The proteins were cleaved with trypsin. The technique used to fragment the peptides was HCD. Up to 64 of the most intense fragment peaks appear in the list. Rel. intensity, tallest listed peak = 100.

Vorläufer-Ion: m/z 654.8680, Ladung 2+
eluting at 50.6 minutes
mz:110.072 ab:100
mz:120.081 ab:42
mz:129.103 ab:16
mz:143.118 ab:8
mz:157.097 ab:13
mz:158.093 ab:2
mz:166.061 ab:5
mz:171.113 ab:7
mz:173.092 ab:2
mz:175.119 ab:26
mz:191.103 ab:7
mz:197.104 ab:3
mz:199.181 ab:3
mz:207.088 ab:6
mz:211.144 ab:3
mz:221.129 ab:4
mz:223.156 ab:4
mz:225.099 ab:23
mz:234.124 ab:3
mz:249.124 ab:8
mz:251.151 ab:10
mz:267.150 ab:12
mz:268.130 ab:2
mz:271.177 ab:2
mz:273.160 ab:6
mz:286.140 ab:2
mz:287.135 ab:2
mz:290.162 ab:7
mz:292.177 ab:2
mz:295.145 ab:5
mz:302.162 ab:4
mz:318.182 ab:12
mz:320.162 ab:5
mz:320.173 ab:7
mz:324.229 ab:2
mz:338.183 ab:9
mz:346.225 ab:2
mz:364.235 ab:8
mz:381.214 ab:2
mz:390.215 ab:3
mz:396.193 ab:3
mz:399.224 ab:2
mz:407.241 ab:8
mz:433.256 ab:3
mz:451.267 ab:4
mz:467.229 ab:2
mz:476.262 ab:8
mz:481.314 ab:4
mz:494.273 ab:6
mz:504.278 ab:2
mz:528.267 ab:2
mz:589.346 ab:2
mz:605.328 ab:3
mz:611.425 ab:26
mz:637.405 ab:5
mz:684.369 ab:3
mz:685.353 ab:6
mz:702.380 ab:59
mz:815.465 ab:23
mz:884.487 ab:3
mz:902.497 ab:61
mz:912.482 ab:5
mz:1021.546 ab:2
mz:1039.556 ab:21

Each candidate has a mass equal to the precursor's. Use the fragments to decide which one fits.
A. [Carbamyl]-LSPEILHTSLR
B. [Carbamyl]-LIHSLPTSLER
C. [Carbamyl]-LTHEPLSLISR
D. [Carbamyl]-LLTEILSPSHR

Selected: B, [Carbamyl]-LIHSLPTSLER.

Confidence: high
Fragment ions:
m/z 175.119: y1
m/z 504.278: y4
m/z 605.328: y5
m/z 702.380: y6
m/z 815.465: y7
m/z 902.497: y8
m/z 1039.556: y9
m/z 157.097: b1
m/z 407.241: b3
m/z 494.273: b4
m/z 158.093: y1-NH3
m/z 287.135: y2-NH3
m/z 684.369: y6-H2O
m/z 685.353: y6-NH3
m/z 884.487: y8-H2O
m/z 1021.546: y9-H2O
m/z 476.262: b4-H2O
m/z 589.346: b5-H2O
m/z 129.103: a1
m/z 197.104: internal-HS-CO
m/z 207.088: internal-HS-H2O
m/z 211.144: internal-LP
m/z 223.156: internal-IH-CO
m/z 225.099: internal-HS
m/z 251.151: internal-IH
m/z 268.130: internal-PTS-H2O
m/z 286.140: internal-PTS
m/z 320.173: internal-IHS-H2O
m/z 338.183: internal-IHS
m/z 399.224: internal-SLPT
m/z 451.267: internal-IHSL
m/z 528.267: internal-PTSLE
m/z 110.072: imm H